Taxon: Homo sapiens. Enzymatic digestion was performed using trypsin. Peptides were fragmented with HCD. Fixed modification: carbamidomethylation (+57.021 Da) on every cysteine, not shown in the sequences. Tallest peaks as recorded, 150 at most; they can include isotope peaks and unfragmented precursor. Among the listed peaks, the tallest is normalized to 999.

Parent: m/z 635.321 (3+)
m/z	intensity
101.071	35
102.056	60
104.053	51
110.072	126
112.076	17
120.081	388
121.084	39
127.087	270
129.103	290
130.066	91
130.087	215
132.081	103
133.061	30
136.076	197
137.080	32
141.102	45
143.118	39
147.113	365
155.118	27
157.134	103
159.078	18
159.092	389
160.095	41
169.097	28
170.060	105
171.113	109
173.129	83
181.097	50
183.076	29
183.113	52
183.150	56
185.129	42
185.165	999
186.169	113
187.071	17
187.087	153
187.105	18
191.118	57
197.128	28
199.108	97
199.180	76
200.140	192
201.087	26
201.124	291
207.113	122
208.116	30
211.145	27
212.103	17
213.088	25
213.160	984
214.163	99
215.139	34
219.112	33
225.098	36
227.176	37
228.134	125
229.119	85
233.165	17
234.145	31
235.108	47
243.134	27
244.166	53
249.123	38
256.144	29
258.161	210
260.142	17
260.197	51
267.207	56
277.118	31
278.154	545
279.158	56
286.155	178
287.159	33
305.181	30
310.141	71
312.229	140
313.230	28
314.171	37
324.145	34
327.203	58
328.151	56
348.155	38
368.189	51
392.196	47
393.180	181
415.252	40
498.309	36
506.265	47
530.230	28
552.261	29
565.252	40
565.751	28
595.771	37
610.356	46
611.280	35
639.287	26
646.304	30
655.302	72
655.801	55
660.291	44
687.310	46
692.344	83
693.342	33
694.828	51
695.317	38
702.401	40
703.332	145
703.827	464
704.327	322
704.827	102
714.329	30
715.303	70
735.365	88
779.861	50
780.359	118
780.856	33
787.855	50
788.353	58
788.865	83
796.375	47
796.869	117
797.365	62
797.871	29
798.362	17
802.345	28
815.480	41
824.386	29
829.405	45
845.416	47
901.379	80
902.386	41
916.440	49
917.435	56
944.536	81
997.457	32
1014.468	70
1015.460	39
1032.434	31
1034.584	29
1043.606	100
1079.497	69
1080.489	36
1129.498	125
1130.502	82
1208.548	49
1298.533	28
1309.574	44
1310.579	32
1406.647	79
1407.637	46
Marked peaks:
imm(E)	102.06
imm(M)	104.05
imm(H)	110.07
y1-H2O	129.10
y1-NH3	130.09
imm(Y)	136.08
imm(Y) iso1	137.08
y1	147.11
imm(W)	159.09
imm(W) iso1	160.10
internal-PT-CO	171.11
internal-PT-H2O	181.10
a2	185.17
a2 iso1	186.17
internal-PT	199.11
internal-IN(deam)-CO	201.12
b2	213.16
b2 iso1	214.16
internal-SH	225.10
internal-IN(deam)	229.12
internal-VW-CO	258.16
y2-H2O	260.14
y2	278.15
y2 iso1	279.16
internal-VW	286.16
internal-VW iso1	287.16
internal-PTE-H2O	310.14
b3	312.23
b3 iso1	313.23
internal-HW	324.15
internal-PTE	328.15
y3	393.18
b4	498.31
y4	506.27
internal-HWIN(deam)	552.26
y9-H2O 2+	595.77
y10-H2O 2+	646.30
y10 2+	655.30
y10 2+ iso1	655.80
y5	692.34
y5 iso1	693.34
y11-H2O 2+	694.83
y11-NH3 2+	695.32
y11 2+	703.83
y11 2+ iso1	704.33
y11 2+ iso2	704.83
internal-PTEYSH	715.30
y12-H2O 2+	787.86
y12-NH3 2+	788.35
y12 2+	796.87
y12 2+ iso1	797.37
y12 2+ iso2	797.87
y6	829.41
y7	916.44
y7 iso1	917.44
y8	1079.50
y9	1208.55
y10	1309.57
y10 iso1	1310.58
y11	1406.65
Candidate peptides:
1) VLVWPTEYSHWIN(deam)MK: 99%
Mods: deamidation on N13
Molecular formula: C91H130N20O23S
Bond coverage: 13 of 14